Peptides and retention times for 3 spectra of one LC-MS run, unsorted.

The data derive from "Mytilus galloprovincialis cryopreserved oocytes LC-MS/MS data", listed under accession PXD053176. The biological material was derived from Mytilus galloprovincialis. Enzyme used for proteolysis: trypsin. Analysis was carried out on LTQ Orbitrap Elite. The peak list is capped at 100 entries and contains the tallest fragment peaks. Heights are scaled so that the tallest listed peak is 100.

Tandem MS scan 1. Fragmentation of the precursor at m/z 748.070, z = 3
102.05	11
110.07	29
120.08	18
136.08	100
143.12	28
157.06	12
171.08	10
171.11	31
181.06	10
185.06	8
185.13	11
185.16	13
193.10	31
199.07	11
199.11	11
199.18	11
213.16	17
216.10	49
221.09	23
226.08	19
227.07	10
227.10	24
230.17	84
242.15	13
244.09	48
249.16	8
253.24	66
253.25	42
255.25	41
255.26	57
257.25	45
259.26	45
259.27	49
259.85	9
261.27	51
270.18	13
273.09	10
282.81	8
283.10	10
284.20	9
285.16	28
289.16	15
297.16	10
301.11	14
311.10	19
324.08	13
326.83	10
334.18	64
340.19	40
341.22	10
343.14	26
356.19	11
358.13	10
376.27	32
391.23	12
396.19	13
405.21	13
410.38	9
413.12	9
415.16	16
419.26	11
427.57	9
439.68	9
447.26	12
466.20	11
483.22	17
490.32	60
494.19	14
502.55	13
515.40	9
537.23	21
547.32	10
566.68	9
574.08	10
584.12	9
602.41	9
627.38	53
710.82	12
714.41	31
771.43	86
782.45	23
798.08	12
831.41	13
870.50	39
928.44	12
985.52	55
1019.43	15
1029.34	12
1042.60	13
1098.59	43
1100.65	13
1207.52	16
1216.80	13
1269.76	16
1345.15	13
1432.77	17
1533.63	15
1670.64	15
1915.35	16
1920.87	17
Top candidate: NENGLAVLGYLIDVGSHNK[TMT6plex]
Posterior probability: 0.99
Assigned peaks:
- immonium E, 102.05
- immonium H, 110.07
- immonium Y, 136.08
- a2, 216.10
- b2-H2O, 226.08
- b2-NH3, 227.07
- intact tag, 230.17
- int(GLA), 242.15
- b2, 244.09
- int(VLG), 270.18
- int(ENG-H2O), 283.10
- int(LAV), 284.20
- int(NGL), 285.16
- int(ENG), 301.11
- int(LGY), 334.18
- int(GLAV), 341.22
- int(NGLA), 356.19
- b3, 358.13
- y1, 376.27
- b4, 415.16
- int(LGYL), 447.26
- y2, 490.32
- y3, 627.38
- y4, 714.41
- y5, 771.43
- y6, 870.50
- y7, 985.52
- y8, 1098.59
RT (min): 171.4

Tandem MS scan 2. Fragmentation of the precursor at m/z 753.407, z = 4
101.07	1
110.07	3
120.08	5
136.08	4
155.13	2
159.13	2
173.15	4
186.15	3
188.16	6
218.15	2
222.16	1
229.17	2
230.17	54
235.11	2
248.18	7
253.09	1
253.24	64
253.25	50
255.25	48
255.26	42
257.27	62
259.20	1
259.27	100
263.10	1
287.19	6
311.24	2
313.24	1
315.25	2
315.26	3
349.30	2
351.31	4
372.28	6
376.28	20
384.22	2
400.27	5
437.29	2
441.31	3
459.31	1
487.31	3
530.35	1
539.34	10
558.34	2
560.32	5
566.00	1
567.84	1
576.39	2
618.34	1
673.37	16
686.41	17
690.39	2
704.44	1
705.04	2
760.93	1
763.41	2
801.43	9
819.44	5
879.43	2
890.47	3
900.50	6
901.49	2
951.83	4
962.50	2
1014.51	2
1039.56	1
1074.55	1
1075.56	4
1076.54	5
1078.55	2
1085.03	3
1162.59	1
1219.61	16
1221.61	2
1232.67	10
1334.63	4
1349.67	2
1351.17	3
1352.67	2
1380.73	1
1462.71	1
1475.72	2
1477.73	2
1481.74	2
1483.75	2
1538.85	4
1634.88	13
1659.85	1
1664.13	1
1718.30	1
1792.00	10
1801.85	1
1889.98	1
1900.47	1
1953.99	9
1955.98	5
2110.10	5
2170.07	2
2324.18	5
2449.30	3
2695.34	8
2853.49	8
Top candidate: [TMT6plex]-GLSADK[TMT6plex]SDSK[TMT6plex]N[Deamidated]GFDVDFYK[TMT6plex]
Posterior probability: 0.99
Assigned peaks:
- immonium F, 120.08
- immonium Y, 136.08
- intact tag, 230.17
- a1, 259.20
- b1, 287.19
- a2, 372.28
- y1, 376.28
- b2, 400.27
- a3, 459.31
- b3, 487.31
- a4, 530.35
- y2, 539.34
- b4, 558.34
- b5, 673.37
- y3, 686.41
- y4, 801.43
- y5, 900.50
- y7, 1162.59
- y8, 1219.61
- b8, 1232.67
- y9, 1334.63
- b11, 1792.00
RT (min): 125.3

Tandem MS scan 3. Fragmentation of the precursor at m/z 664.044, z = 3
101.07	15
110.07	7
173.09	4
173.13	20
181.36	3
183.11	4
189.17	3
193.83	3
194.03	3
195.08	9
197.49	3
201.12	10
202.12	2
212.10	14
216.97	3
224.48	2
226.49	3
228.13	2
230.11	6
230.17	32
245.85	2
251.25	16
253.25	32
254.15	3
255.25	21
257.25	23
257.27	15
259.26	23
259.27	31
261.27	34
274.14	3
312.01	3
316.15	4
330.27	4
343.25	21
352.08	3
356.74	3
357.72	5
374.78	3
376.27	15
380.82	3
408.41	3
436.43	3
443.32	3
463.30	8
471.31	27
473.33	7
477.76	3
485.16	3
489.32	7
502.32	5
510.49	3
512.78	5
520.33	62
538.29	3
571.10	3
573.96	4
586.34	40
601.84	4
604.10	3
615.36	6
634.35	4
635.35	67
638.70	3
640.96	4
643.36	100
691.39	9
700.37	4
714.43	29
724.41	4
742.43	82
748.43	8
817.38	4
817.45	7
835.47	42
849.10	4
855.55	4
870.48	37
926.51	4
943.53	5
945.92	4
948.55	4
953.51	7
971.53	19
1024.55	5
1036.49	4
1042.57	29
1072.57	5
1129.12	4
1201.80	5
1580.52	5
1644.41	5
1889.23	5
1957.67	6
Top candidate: [TMT6plex]-IQN[Deamidated]GVQTAISIDGSK[TMT6plex]
Posterior probability: 0.99
Assigned peaks:
- immonium Q, 101.07
- int(TA), 173.09
- int(IS-CO), 173.13
- int(IS-H2O), 183.11
- int(IS), 201.12
- int(QT-CO), 202.12
- int(QT-H2O), 212.10
- int(VQ), 228.13
- int(QT), 230.11
- intact tag, 230.17
- int(SID), 316.15
- b1, 343.25
- y1, 376.27
- a2, 443.32
- y2, 463.30
- b2, 471.31
- y3-H2O, 502.32
- y3, 520.33
- b3, 586.34
- a4, 615.36
- y4, 635.35
- b4, 643.36
- a5, 714.43
- b5-H2O, 724.41
- b5, 742.43
- y5, 748.43
- y6-H2O, 817.45
- y6, 835.47
- b6, 870.48
- y7, 948.55
- b7-H2O, 953.51
- b7, 971.53
- b8-H2O, 1024.55
- b8, 1042.57
RT (min): 126.8